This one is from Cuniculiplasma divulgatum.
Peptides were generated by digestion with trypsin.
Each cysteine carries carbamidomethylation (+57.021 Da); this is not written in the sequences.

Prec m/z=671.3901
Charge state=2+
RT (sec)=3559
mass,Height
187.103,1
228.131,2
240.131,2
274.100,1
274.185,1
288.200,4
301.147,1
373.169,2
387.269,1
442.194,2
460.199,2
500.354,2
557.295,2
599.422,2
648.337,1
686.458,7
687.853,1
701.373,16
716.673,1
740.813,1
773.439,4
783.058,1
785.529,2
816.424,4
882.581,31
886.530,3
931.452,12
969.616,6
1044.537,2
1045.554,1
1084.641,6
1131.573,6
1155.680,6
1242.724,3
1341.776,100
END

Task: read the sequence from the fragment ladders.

The precursor appears at m/z 671.3901 with charge 2+; its neutral mass is 1340.766 Da.

y ladder, read from the C-terminal end, beginning with water plus a proton (19.018):
y2 274.185: +255.167 = a gap that fits R + V (order open)
y3 387.269: +113.084 = L/I
y4 500.354: +113.085 = L/I
y5 599.422: +99.068 = V
y6 686.458: +87.036 = S
y7 785.529: +99.071 = V
y8 882.581: +97.052 = P
y9 969.616: +87.035 = S
y10 1084.641: +115.025 = D
y11 1155.680: +71.039 = A
y12 1242.724: +87.044 = S
The last y ion falls 99.05 short of MH+, which corresponds to V

b ladder from the N-terminus, baseline proton = 1.007:
b? 373.169: +372.162 = a mass that would fit W + W
b? 460.199: +87.030 = S

Partial sequence: VSADSPVSVLL[255.167 Da]. L stands for leucine or isoleucine, which have the same mass.

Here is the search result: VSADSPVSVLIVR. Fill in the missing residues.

255.167 Da is VR, whose residues add up to 255.170.
The whole peptide comes to 1340.766 Da, against 1340.766 measured.

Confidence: near certain, 99%
Interpreted peaks: b3-H2O 240.131, y2 274.185, b4 373.169, y3 387.269, b5-H2O 442.194, b5 460.199, y4 500.354, y5 599.422, y6 686.458, y7 785.529, y8 882.581, y9 969.616, y10 1084.641, y11 1155.680, y12 1242.724, precursor 1341.776